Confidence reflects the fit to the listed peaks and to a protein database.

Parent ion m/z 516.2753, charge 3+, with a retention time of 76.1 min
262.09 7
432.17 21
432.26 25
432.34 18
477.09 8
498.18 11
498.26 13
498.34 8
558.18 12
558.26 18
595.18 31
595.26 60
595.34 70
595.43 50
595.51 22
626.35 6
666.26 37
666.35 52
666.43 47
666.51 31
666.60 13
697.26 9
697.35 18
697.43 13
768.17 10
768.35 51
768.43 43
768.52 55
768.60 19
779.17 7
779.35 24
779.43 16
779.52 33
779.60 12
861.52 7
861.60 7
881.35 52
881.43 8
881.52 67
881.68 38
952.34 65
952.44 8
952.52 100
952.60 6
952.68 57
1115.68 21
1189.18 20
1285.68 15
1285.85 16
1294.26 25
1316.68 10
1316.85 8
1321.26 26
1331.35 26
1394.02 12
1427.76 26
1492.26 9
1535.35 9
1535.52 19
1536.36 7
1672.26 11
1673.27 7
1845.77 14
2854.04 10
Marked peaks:
262.09 y2
432.26 y4
595.34 y5
666.35 y6
779.52 y7
626.35 b6
697.35 b7
768.52 b8
881.52 b9
952.52 b10
477.09 b10++
1115.68 b11
558.26 b11++
1285.85 b13
Top hit: INEPTAAALAYGLDK
Confidence in the match: good
Competing matches: INEPTAAALAYGIDK (speculative)
The sequence fits with Ile and with Leu.
Elemental formula: C69H111N17O23
Backbone bonds with an ion: 7 of 14
Observed mass: 1545.804 Da
Order not shown by the fragments: I1-A6, G12-L13, D14-K15

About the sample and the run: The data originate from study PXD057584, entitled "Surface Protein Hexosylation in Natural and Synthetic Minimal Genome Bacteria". The study covers Mycoplasmoides genitalium G37 and Mycoplasma mycoides subsp. capri str. GM12. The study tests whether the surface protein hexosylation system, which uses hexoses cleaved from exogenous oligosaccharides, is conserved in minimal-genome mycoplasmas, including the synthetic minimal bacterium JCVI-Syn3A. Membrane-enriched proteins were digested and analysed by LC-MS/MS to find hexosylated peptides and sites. Sample details: strain: JCVI-Syn3A; material: membrane-enriched cell fraction; genotype: synthetic minimal genome; medium: SP4 medium with 3 mg/mL maltose; time: stationary phase; extract: trypsin/Lys-C digest, C18 cleanup. The enzyme used for digestion was trypsin. Mass spectrometer: LTQ Orbitrap Velos Pro. Expect fragment mass errors of up to 0.5 m/z.